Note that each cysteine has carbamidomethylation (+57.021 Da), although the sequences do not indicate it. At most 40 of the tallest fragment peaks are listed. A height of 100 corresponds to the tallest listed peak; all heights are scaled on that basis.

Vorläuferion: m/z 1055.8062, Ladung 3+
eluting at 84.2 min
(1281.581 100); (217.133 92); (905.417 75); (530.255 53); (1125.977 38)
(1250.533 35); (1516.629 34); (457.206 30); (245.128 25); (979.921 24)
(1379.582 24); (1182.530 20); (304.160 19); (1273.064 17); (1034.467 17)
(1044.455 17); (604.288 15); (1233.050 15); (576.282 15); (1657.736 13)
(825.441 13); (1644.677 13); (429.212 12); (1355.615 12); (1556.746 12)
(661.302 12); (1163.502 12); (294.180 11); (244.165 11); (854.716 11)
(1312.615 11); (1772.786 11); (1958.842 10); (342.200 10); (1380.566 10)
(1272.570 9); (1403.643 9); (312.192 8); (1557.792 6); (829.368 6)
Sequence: [-17.0265]-QTFPFPTIYEGEKQHESEEPFMPEER (99%)
Monoisotopic mass: 3164.4073 Da | Intensity explained: 87% | Bonds covered: 19 of 25 | From protein: Small membrane A-kinase anchor protein (C2orf88, Q9BSF0) | Position in protein: 8-33 | Precursor neutral mass: 3164.397 Da | Order taken from the database: Q1-F3, G11-E12, P20-F21, P23-E24, E25-R26
Interpreted peaks: 1281.581 = y21++, 217.133 = internal-FP-CO, 905.417 = y7+, 530.255 = y4+, 1125.977 = y18++, 1250.533 = y10+, 1516.629 = y12+, 457.206 = b4+, 245.128 = internal-FP, 979.921 = y16++, 1379.582 = y11+, 1182.530 = y19++, 304.160 = y2+, 1273.064 = y21-NH3++, 1034.467 = y8+, 1044.455 = y17++, 604.288 = b5+, 1233.050 = y20++, 576.282 = a5+, 1644.677 = y13+, 429.212 = a4+, 661.302 = y5+, 1163.502 = y9+, 294.180 = internal-PTI-H2O, 1772.786 = y14+, 1958.842 = y16+, 1272.570 = y21-H2O++, 1403.643 = y23++, 312.192 = internal-PTI

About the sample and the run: Sampled organism(s): Homo sapiens. Sample details: clinical group: rheumatoid arthritis; material: CD8+ T cells; method: LC-MS/MS Q Exactive. The proteins underwent trypsin digestion. Peptide fragmentation: HCD.